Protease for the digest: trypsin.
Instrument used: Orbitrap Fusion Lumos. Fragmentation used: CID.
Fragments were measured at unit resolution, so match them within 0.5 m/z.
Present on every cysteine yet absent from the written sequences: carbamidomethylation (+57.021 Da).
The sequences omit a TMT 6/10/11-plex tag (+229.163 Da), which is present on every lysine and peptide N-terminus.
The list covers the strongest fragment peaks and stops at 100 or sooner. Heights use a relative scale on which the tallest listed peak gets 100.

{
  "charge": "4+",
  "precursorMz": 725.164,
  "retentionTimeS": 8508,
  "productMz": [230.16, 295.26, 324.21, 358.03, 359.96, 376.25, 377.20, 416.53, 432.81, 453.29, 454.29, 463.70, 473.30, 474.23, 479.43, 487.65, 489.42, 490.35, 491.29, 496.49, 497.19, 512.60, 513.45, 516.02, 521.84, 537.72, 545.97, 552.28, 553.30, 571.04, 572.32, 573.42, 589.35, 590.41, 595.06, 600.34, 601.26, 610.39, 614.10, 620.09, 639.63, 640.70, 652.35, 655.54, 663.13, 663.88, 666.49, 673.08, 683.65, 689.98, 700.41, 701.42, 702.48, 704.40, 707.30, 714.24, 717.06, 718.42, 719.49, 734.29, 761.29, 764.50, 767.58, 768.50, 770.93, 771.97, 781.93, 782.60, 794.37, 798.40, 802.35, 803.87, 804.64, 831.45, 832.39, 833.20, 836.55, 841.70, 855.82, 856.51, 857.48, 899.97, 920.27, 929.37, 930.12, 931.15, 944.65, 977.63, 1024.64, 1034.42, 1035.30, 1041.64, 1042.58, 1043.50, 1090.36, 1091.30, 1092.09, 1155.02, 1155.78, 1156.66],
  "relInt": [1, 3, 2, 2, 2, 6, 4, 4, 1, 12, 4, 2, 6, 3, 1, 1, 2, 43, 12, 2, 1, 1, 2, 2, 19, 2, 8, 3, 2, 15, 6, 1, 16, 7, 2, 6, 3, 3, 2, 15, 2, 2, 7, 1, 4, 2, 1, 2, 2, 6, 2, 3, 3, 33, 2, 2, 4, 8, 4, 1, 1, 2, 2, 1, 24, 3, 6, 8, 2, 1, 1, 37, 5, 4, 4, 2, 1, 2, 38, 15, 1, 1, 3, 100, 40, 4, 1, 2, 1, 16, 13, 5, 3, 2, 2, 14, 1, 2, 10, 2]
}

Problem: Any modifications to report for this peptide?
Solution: No.

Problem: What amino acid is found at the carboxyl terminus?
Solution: That is lysine (K).

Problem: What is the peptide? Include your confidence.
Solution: ATAFNEQVDKFFPLIEVNK
Certainty: confident

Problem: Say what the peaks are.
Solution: 376.25 = y1; 490.35 = y2; 589.35 = y3; 295.26 = y3^2; 718.42 = y4; 831.45 = y5; 1041.64 = y7; 781.93 = b10^2; 855.82 = b11^2; 929.37 = b12^2; 1034.42 = b14^2; 572.32 = y3-NH3; 700.41 = y4-H2O; 701.42 = y4-NH3; 491.29 = y2 iso1; 573.42 = y3-NH3 iso1; 590.41 = y3 iso1; 719.49 = y4 iso1; 1042.58 = y7 iso1

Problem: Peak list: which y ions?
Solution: y1, y2, y3, y4, y5 and y7.

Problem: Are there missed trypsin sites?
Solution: The peptide has 1, after K10.